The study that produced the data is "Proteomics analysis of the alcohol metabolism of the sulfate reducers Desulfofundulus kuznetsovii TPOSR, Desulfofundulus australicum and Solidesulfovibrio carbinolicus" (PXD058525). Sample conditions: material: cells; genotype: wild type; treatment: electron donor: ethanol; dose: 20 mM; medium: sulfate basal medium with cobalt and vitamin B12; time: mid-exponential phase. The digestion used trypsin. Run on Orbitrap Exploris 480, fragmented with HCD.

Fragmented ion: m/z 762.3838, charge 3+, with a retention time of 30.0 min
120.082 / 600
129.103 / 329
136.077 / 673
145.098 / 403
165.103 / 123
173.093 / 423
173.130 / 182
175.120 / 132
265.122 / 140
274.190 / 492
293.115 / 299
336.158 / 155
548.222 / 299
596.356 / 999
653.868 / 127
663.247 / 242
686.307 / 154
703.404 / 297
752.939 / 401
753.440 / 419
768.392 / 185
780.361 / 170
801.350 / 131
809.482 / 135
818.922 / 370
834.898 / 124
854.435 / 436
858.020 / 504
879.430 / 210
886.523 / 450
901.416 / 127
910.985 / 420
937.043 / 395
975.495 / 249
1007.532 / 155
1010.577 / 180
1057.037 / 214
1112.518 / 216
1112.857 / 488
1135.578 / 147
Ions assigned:
y1 +R: 175.120
y2 +V: 274.190
y6: 780.361
y7 +V: 879.430
y8 +K: 1007.532
y9 +Q: 1135.578
y13^2: 768.392
y14^2 +T: 818.922
y15^2 +A: 854.435
y16^2 +L: 910.985
y17^2 +E: 975.495
y18^2 +Y: 1057.037
b2 +TA: 173.093
b3 +Y: 336.158
a2: 145.098
int(YE-CO): 265.122
int(YE): 293.115
imm(F): 120.082
imm(Y): 136.077
Best hit: TAYELATGETLQKVDFEDVR
Certainty: 99%
Alternative assignments: none close
Calculated monoisotopic mass: 2284.1223 Da
Precursor mass error: +3.2 ppm
Intensity explained: 48%
From protein: NADH:ubiquinone oxidoreductase (C3Y92_00840, A0A4V0YQC9)